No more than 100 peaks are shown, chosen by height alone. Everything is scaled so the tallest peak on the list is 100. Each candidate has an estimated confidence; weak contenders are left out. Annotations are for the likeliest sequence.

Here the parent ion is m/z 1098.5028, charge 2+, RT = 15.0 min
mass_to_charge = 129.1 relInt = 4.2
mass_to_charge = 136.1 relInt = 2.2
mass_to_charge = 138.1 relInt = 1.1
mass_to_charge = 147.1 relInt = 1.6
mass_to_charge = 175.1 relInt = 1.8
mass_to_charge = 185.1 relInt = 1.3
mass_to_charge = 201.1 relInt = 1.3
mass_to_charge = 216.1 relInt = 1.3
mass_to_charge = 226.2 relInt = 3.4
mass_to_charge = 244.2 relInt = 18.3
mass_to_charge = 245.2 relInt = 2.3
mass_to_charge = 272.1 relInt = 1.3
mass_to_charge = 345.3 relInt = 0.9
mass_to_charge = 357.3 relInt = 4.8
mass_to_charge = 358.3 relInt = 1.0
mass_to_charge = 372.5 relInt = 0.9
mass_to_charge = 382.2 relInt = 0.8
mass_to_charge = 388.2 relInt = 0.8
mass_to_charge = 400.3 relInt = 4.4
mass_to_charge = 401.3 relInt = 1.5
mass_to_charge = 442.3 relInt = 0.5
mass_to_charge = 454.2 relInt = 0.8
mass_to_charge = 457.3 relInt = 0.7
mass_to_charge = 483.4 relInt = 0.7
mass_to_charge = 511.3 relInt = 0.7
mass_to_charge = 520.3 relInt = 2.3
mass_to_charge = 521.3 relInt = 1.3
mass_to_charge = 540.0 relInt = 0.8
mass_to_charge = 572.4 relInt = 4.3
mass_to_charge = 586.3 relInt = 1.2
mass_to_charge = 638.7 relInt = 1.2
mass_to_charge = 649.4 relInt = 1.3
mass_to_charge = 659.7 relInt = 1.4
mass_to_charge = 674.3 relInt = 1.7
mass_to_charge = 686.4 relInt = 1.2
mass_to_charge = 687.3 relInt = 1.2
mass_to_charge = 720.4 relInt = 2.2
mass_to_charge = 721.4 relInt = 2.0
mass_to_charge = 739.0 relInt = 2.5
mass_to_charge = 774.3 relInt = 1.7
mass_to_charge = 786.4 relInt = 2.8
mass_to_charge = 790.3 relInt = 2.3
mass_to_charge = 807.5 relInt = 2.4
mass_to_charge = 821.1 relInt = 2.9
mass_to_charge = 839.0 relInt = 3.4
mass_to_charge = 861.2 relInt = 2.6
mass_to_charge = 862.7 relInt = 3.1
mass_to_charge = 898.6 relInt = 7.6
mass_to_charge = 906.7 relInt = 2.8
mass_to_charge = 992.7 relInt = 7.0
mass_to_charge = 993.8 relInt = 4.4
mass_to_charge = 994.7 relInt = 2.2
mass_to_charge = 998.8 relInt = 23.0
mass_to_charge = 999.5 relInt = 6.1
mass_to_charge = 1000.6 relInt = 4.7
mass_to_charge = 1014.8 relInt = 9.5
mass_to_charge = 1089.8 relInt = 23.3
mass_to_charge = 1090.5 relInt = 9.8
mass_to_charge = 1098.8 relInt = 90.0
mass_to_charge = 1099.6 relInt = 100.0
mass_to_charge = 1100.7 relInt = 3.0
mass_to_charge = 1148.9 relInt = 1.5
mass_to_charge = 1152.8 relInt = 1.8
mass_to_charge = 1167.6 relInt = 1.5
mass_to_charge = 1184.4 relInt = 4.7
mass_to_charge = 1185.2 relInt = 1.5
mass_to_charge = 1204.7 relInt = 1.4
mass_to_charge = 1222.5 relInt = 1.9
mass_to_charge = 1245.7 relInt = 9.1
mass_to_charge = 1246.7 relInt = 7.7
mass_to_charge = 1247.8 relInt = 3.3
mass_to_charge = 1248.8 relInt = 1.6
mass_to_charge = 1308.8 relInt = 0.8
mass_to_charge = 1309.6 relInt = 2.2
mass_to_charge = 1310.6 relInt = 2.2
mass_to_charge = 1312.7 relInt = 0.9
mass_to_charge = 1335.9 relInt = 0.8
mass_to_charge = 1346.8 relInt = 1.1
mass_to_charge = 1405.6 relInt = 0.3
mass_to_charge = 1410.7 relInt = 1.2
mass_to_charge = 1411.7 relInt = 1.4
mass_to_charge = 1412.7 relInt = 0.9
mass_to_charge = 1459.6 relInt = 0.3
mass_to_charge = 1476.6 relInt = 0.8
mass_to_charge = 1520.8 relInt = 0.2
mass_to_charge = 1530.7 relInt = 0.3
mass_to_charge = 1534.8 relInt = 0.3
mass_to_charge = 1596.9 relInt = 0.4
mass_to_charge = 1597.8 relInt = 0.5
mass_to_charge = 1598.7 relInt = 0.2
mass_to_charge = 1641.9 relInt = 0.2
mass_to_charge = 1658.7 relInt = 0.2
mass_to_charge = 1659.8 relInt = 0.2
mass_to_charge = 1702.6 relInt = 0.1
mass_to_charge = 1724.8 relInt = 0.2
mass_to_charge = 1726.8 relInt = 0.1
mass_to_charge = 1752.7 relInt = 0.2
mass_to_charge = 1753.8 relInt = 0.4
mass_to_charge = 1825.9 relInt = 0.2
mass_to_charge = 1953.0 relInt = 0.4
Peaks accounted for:
129.1	y1-H2O
136.1	imm Y
147.1	y1
201.1	b2
226.2	y2-H2O
244.2	y2
357.3	y3
358.3	y3 iso1
454.2	b5-H2O
520.3	y4
572.4	a6
649.4	y5
720.4	y6
739.0	b15 2+
774.3	b16 2+
786.4	b8
839.0	b17 2+
862.7	y16 2+
906.7	y17 2+
998.8	y19 2+
1089.8	parent-H2O 2+
1204.7	y11-H2O
1222.5	y11
1309.6	y12
1310.6	y12 iso1
1410.7	y13
1459.6	b15-NH3
1476.6	b15
1658.7	b17-H2O
Assignment: EAPSSKGETSGNESDAEYLPK (confidence 0.99)
Mods: none
Mass error: +2.0 ppm
Matched intensity: 27%
From protein: DENN domain-containing protein 2C (Dennd2c, Q6P9P8)
Residues the ladder does not order: E1-A2, P3-S4, K6-E8, G11-D15

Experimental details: organism=Mus musculus. Sample conditions: strain: TX1072 female embryonic stem cell line or derived clone; material: embryonic stem cell nuclear extract; extract: anti-FLAG immunoprecipitation, on-bead digest. Protease: trypsin. Fragmentation was carried out by HCD, with Orbitrap Fusion as the instrument. Expect fragment mass errors of up to 0.5 m/z.